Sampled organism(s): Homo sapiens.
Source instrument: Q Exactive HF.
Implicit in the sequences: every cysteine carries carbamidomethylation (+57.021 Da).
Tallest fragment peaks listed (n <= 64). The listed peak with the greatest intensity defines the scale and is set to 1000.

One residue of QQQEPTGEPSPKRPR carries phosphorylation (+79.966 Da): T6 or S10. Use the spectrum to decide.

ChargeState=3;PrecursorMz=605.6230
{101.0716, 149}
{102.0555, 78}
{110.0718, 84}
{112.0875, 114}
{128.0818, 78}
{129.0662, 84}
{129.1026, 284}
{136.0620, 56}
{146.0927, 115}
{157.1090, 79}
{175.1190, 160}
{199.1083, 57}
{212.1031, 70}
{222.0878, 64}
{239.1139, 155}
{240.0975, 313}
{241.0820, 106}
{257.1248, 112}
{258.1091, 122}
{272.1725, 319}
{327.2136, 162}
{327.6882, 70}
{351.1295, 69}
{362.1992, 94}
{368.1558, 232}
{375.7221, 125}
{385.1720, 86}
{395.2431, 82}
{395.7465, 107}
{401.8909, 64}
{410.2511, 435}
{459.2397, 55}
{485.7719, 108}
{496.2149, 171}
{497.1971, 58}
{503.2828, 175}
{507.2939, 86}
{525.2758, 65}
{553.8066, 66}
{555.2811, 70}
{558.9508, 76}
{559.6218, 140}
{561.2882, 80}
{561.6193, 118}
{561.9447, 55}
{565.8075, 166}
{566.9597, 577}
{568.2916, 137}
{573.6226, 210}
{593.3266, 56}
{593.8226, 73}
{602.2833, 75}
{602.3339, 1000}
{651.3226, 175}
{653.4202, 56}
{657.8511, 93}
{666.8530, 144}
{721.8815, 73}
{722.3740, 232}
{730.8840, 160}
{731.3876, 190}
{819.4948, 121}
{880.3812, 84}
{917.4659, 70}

On the basis of y(7)^2+ at 459.2397 and y(7) at 917.4659, the site that fits is S10, not T6. The modification is located at S10, i.e. QQQEPTGEPS[+79.9663]PKRPR.

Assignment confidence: 99%
Fragment matches: a(1) = 101.0716 | imm E = 102.0555 | imm R-17 = 112.0875 | y(1)-18 = 157.1090 | y(1) = 175.1190 | int PT = 199.1083 | b(2)-18 = 239.1139 | b(2)-17 = 240.0975 | b(2) = 257.1248 | int QE = 258.1091 | y(2) = 272.1725 | y(5)^2+ = 327.2136 | b(3)-17 = 368.1558 | int EPTG = 385.1720 | y(7)-98^2+ = 410.2511 | y(7)^2+ = 459.2397 | b(4)-18 = 496.2149 | b(4)-17 = 497.1971 | y(9)-98^2+ = 503.2828 | y(10)-98^2+ = 553.8066 | y(11)-98^2+ = 602.3339 | y(11)^2+ = 651.3226 | y(5) = 653.4202 | y(12)-98^2+ = 666.8530 | y(13)-98^2+ = 730.8840 | y(13)-98^2+ isotope = 731.3876 | y(7)-98 = 819.4948 | b(8)-18 = 880.3812 | y(7) = 917.4659